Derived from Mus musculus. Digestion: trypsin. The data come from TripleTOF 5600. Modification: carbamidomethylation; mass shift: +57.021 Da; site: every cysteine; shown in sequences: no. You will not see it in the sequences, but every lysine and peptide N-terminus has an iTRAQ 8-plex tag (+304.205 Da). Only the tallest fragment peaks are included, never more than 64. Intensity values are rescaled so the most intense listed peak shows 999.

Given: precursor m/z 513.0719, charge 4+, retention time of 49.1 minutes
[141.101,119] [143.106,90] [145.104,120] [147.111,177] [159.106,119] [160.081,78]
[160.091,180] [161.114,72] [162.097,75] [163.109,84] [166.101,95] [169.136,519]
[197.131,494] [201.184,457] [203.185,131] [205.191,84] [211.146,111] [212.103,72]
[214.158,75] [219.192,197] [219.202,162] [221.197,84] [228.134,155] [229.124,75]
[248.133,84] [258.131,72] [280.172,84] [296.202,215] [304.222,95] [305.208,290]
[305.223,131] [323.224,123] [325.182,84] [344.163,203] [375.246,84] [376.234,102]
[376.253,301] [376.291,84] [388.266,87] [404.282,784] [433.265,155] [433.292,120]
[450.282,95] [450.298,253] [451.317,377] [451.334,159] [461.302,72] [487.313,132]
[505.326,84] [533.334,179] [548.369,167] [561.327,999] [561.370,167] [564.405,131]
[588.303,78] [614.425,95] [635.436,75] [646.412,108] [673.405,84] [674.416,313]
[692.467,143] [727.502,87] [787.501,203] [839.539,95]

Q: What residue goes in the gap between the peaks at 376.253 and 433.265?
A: The distance between the peaks is 57.012, which fits the residue mass of glycine (G), 57.021.

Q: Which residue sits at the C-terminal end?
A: It is lysine (K).

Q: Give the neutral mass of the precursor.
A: The expression (m/z − 1.00728) × 4 evaluates to 2048.258 Da.

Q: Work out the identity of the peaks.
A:
| m/z | ion |
|---|---|
| 561.327 | b3 |
| 451.317 | y1 |
| 674.416 | b4 |
| 376.253 | b1 |
| 787.501 | b5 |
| 533.334 | a3 |
| 561.370 | y2-18 |
| 433.265 | b2 |
| 692.467 | y3 |
| 839.539 | y4 |

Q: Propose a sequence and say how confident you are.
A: AGQLLPVVQFLQK
Conf.: 0.99